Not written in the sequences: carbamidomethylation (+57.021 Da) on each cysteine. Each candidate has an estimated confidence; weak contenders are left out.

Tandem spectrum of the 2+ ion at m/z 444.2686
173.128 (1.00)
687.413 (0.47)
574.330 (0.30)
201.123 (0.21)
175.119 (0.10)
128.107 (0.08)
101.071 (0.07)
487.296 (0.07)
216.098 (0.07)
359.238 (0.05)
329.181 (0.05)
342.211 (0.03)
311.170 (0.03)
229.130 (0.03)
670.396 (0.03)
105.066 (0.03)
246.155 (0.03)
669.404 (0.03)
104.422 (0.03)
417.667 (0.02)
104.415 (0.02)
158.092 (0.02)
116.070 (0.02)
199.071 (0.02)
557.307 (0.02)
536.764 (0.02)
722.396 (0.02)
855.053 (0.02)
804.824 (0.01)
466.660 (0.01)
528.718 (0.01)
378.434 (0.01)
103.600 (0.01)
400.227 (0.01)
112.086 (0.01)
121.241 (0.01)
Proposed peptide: SILSQLAR [firm, 99%]
Theoretical neutral mass: 886.5236 Da | Error: -1.1 ppm | Protein match: Large ribosomal subunit protein uL4 (rplD, Q7WRC4) | Protein's organism: Bordetella bronchiseptica | Neutral mass: 886.523 Da | Order not fixed by the main ion series: S1-I2
Identified fragments:
101.071	immonium Q
112.086	immonium R-NH3
158.092	y1-NH3
173.128	a2
175.119	y1
201.123	b2
216.098	int(SQ)
229.130	y2-NH3
246.155	y2
311.170	int(LSQ-H2O)
329.181	int(LSQ)
342.211	y3-NH3
359.238	y3
487.296	y4
557.307	y5-NH3
574.330	y5
669.404	y6-H2O
670.396	y6-NH3
687.413	y6

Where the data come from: This one is from Bordetella bronchiseptica. The study examines how Bordetella species cope with copper excess. Bacteria grown in Stainer-Scholte medium with or without 2 mM CuSO4 were analysed by shotgun proteomics of soluble and insoluble fractions to find copper-induced proteins. The sample: material: cells; medium: Stainer-Scholte medium. The peptides come from proteins digested with trypsin. Instrument for these spectra: Q Exactive.